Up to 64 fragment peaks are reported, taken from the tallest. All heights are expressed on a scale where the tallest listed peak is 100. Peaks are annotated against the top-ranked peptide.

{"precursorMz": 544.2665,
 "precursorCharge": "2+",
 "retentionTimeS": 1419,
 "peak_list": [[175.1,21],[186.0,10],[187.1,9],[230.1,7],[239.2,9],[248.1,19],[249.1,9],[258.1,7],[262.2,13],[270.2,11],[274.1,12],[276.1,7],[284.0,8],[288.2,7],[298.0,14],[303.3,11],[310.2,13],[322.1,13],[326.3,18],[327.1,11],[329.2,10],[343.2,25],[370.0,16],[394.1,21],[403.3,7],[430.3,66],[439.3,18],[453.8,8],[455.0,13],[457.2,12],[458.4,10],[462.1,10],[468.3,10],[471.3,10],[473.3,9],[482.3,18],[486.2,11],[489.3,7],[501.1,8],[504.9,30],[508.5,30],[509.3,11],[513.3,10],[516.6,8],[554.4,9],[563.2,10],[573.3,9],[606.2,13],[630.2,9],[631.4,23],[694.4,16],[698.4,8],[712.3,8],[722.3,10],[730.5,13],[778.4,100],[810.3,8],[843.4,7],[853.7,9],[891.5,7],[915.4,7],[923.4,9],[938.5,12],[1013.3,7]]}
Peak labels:
- y3 +SC[Carbamidomethyl]K, 394.1
- y5 +VL, 606.2
- y7 +GD, 778.4
- y8 +H, 915.4
- b3 +ATH, 310.2
- b5 +GD, 482.3
- b7 +VL, 694.4
- y4-H2O, 489.3
- b6-H2O, 563.2
- b9-H2O, 923.4
Proposed peptide: ATHGDVLSC[Carbamidomethyl]K
Assignment confidence: 99%
Elemental formula: C44H74N14O16S | Calculated monoisotopic mass: 1086.5128 Da | Mass error: +5.2 ppm | Measured neutral mass: 1086.518 Da | Residues whose order the peaks leave open: A1-T2, G4-D5, V6-L7, S8-K10

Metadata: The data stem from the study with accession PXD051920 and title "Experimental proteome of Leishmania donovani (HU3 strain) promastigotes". Sample source (organism): Leishmania donovani. Sample conditions: strain: HU3; material: promastigote cells; time: mid-logarithmic growth phase; medium: RPMI with 10% fetal bovine serum and hemin. enzyme=trypsin. Data acquired on LTQ Orbitrap Velos. MS2 resolution: low (0.5 m/z tolerance).